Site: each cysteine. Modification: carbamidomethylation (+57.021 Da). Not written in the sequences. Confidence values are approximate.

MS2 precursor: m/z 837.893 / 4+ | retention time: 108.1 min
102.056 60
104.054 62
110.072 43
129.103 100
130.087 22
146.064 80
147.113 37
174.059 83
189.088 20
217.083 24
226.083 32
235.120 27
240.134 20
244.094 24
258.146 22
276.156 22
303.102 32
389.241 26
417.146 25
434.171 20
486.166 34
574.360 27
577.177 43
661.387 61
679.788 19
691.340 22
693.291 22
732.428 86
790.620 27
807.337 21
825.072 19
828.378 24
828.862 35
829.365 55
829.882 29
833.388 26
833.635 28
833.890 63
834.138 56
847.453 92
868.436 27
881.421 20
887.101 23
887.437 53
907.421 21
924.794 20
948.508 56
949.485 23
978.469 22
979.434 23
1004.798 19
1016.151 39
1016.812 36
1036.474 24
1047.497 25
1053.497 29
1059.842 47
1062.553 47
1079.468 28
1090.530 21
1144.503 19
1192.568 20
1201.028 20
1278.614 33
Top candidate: [Acetyl]-MENCLGESRHEVEKSEISENTDASGKIEK, 0.99
Elemental formula: C135H222N40O55S2
Matched intensity: 72%
Bonds covered: 20 of 28
From protein: LIM domain and actin-binding protein 1 (LIMA1, Q9UHB6)
Protein positions: 161-189
Organism: Homo sapiens
Observed mass: 3347.543 Da
Fragment ions:
- 102.056: imm E
- 104.054: imm M
- 110.072: imm H
- 129.103: y1-H2O
- 130.087: y1-NH3
- 146.064: a1
- 147.113: y1
- 174.059: b1
- 189.088: ES-CO internal
- 217.083: ES internal
- 226.083: EN-H2O internal
- 244.094: EN internal
- 258.146: y2-H2O
- 276.156: y2
- 303.102: b2
- 389.241: y3
- 417.146: b3
- 574.360: y5
- 577.177: b4
- 661.387: y6
- 693.291: b11²⁺
- 732.428: y7
- 807.337: b13²⁺
- 825.072: y22³⁺
- 833.388: precursor-H2O⁴⁺
- 833.635: precursor-NH3⁴⁺
- 833.890: precursor-NH3⁴⁺ iso1
- 834.138: precursor-NH3⁴⁺ iso2
- 847.453: y8
- 868.436: y16²⁺
- 887.101: y24³⁺
- 887.437: y24³⁺ iso1
- 924.794: y25³⁺
- 948.508: y9
- 979.434: b16²⁺
- 1016.151: y27³⁺
- 1062.553: y10
- 1079.468: b18²⁺
- 1201.028: b20²⁺
- 1278.614: y12

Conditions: organism=Homo sapiens. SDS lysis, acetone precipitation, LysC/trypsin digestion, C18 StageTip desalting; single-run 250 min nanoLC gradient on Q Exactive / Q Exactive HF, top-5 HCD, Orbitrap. Sample conditions: material: cell line; strain: OVCA433. The protease used was trypsin. Which fragmentation method? HCD.